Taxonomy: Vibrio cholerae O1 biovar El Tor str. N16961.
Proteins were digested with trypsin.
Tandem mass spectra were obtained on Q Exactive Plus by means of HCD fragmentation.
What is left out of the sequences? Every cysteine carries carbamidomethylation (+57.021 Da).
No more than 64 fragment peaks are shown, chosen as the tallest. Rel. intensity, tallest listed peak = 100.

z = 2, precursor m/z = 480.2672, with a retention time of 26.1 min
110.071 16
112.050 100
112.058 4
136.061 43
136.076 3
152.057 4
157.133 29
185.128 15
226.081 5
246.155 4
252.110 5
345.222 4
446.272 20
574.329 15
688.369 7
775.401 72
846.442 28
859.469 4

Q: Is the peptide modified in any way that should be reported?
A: No reportable modification.

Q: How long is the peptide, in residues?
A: 9 amino acid residues.

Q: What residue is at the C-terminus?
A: Arginine [R].

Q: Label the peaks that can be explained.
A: 246.16 [y_2 +AR], 345.22 [y_3 +V], 446.27 [y_4 +T], 574.33 [y_5 +Q], 688.37 [y_6 +N], 775.40 [y_7 +S], 846.44 [y_8 +A], 185.13 [b_2 +LA], 157.13 [a_2]

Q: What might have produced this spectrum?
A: LASNQTVAR
ID confidence: firm